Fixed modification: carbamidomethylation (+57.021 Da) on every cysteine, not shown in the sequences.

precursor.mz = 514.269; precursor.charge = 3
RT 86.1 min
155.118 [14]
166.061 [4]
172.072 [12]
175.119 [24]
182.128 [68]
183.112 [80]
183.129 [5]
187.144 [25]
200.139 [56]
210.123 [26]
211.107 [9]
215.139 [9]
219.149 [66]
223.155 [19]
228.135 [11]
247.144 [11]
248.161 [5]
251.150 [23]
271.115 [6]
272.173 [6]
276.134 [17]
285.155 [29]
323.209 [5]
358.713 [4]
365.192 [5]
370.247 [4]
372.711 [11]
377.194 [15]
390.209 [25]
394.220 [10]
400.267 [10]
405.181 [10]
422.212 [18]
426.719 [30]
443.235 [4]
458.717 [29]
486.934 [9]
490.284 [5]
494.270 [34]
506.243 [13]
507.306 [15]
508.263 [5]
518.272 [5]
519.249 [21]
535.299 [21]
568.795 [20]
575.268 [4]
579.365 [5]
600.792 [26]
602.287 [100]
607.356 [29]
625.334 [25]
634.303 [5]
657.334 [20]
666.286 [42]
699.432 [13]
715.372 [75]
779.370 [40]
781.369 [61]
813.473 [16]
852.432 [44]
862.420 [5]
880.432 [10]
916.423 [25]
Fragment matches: no assignments
Proposed sequence: unassigned

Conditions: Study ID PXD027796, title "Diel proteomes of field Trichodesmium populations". Experimental condition: organism: Trichodesmium; material: colonies of mixed morphology; setting: open ocean surface, subtropical Atlantic; extract: SDS protein extract, tryptic digest. Peptides were produced with trypsin as the protease. Spectra were acquired on Q Exactive HF.